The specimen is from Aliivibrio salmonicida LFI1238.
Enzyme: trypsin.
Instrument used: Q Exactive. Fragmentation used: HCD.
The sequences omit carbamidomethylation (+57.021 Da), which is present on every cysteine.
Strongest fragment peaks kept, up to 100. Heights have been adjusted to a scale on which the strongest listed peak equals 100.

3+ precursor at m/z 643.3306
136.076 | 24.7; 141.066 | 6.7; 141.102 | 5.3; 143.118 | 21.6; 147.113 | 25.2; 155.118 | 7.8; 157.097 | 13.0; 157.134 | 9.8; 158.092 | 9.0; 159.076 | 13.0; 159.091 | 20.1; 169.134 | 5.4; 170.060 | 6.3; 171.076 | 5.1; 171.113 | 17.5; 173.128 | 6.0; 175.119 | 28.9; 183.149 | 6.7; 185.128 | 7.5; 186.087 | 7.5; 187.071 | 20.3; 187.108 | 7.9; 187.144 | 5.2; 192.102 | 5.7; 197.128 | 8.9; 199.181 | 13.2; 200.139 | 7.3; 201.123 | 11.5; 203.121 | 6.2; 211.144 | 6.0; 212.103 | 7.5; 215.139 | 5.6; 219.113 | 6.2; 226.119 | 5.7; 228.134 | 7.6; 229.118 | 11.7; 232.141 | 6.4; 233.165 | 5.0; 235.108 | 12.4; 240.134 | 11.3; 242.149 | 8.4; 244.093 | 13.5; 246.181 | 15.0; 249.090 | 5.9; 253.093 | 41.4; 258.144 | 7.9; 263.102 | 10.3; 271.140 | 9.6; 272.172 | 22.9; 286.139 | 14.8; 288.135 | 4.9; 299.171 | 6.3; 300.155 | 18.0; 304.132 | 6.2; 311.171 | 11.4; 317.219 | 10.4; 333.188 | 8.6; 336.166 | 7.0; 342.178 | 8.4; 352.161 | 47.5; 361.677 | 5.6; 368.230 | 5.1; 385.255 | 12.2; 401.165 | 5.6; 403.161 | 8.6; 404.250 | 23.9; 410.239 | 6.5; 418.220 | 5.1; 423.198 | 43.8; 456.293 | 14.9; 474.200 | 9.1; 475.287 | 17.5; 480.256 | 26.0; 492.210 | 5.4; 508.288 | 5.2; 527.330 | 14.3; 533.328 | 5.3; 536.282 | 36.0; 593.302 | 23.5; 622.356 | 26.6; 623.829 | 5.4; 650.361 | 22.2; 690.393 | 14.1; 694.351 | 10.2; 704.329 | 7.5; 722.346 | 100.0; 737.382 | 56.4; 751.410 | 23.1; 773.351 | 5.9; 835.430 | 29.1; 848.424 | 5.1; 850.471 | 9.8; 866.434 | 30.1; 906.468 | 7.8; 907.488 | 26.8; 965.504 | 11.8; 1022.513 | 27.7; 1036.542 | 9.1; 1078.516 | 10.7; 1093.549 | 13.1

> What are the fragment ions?
y1 +K 147.113, y2 +V 246.181, y3 +A 317.219, y4 +S 404.250, y5 +A 475.287, y6 +F 622.356, y7 +D 737.382, y8 +L 850.471, y9 +G 907.488, y10 +D 1022.513, y11 +A 1093.549, b2 +DH 253.093, b3 +V 352.161, b4 +A 423.198, b4²⁺ 212.103, b5 +L 536.282, b6 +G 593.302, b7 +E 722.346, b7²⁺ 361.677, b8 +L 835.430, b8²⁺ 418.220, b9 +A 906.468, b11 +DG 1078.516, b7-H2O 704.329, a5 508.288, a7 694.351, int(AS-H2O) 141.066, int(VA-CO) 143.118, int(AL-CO) 157.134, int(AS) 159.076, int(VA) 171.113, int(AL) 185.128, int(GE) 187.071, int(LD-CO) 201.123, int(FA) 219.113, int(LD) 229.118, int(DF-CO) 235.108, int(SAV-H2O) 240.134, int(ALG) 242.149, int(ADG) 244.093, int(SAV) 258.144, int(DF) 263.102, int(DGL) 286.139, int(LGE) 300.155, int(DGLD) 401.165

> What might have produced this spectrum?
* DHVALGELADGLDFASAVK (confidence 99%)